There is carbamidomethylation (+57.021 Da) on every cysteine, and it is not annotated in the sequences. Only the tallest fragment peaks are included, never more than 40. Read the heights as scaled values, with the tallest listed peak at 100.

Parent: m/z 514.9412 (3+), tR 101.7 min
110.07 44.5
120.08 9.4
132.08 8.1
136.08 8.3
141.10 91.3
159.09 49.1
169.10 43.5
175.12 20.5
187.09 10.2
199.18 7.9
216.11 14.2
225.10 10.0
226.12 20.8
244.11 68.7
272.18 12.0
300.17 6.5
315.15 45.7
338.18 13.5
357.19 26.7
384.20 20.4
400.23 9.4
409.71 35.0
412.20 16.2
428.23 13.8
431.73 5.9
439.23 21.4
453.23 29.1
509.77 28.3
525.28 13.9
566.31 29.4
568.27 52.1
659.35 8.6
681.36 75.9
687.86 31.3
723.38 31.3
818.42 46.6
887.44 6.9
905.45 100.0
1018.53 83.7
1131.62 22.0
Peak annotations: 110.07 = immonium H, 136.08 = immonium Y, 141.10 = a2, 159.09 = immonium W, 169.10 = b2, 175.12 = y1, 216.11 = GW-CO internal, 225.10 = SH internal, 226.12 = b3, 244.11 = GW internal, 272.18 = WI-CO internal, 300.17 = WI internal, 315.15 = AGW internal, 338.18 = y2, 357.19 = GWI internal, 384.20 = a4, 409.71 = y6++, 412.20 = b4, 428.23 = AGWI internal, 431.73 = b8++, 439.23 = y3, 453.23 = y7++, 509.77 = y8++, 525.28 = b5, 566.31 = y9++, 568.27 = y4, 659.35 = y10++, 681.36 = y5, 687.86 = y11++, 723.38 = y12++, 818.42 = y6, 887.44 = y7-H2O, 905.45 = y7, 1018.53 = y8, 1131.62 = y9
Proposed peptides:
1. PAGWILSHLETYR, probability 0.99
Modifications: none; Precursor error: +1.8 ppm; Matched intensity: 96%; Bonds covered: 12 of 12; Protein: Cytochrome c oxidase subunit 8A, mitochondrial (COX8A, P10176); Position in protein: 54-66; Organism: Homo sapiens; Stretches of unproven order: none

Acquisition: The sample originates from Homo sapiens. For these spectra the fragmentation method was HCD.